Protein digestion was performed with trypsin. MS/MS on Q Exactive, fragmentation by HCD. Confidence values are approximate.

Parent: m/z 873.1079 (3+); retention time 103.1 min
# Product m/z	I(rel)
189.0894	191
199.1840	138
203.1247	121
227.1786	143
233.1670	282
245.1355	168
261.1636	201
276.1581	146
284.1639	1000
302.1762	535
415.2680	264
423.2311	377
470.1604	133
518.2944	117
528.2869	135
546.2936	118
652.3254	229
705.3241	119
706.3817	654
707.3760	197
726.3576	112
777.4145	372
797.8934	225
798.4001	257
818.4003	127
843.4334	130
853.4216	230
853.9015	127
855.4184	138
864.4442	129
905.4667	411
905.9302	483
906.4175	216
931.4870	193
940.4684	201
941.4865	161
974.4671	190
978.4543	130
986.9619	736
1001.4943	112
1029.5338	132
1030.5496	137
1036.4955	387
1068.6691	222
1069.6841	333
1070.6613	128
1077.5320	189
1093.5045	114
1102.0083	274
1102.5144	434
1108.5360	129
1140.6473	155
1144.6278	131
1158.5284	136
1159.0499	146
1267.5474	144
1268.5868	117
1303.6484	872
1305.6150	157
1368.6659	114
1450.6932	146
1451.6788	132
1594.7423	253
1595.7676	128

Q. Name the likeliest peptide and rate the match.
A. TSLLMVYSQGSFPEHYAPSVFEK (99%)

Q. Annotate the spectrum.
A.
189.0894	b2+
227.1786	int. LL
276.1581	y2+
284.1639	b3-H2O+
302.1762	b3+
423.2311	y3+
528.2869	b5-H2O+
546.2936	b5+
652.3254	y11++
706.3817	y6+
777.4145	y7+
797.8934	y14++
798.4001	y14++ 13C
940.4684	y8+
978.4543	y17-NH3++
986.9619	y17++
1036.4955	y18++
1077.5320	y9+
1093.5045	y19-NH3++
1102.0083	y19++
1102.5144	y19++ 13C
1303.6484	y11+
1450.6932	y12+
1594.7423	y14+

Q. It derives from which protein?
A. Rho-related GTP-binding protein RhoF (RHOF, Q9HBH0), residues 33 to 55.

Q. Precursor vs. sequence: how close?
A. Expected m/z 873.0930; deviation +17.1 ppm.

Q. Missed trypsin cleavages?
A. No site was missed.